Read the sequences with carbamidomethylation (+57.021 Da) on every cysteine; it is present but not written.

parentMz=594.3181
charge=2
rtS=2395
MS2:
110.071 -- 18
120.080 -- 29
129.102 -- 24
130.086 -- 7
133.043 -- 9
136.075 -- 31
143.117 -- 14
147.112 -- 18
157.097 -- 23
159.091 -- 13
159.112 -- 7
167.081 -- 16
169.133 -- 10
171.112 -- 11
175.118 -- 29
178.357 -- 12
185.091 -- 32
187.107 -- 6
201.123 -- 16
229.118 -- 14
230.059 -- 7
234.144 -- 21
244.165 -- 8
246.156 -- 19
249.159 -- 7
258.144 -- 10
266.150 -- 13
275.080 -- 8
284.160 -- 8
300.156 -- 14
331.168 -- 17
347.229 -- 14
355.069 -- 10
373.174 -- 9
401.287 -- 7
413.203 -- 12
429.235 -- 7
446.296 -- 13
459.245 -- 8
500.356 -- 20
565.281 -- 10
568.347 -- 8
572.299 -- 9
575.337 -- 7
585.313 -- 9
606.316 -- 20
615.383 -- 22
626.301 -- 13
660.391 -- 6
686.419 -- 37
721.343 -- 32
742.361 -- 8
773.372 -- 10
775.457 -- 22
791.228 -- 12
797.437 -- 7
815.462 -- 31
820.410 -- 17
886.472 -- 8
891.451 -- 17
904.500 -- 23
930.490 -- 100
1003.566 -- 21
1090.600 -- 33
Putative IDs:
1) SGIDEADVLIR 99%
Bond coverage: 7 of 10
Protein: Vesicle transport v-SNARE 12 (VTI12, Q9SEL5)
Taxon: Arabidopsis thaliana
Observed mass: 1186.622 Da
Fragment matches: y1 at 175.118, y3 at 401.287, y4 at 500.356, y5 at 615.383, y6 at 686.419, y7 at 815.462, y8 at 930.490, b3 at 258.144, b4 at 373.174, prec-H2O++ at 585.313

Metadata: Derived from Arabidopsis thaliana. Experimental condition: material: whole seedlings; time: 11 days old. Cleavage enzyme: trypsin. Which instrument and fragmentation? Orbitrap Fusion Lumos and HCD.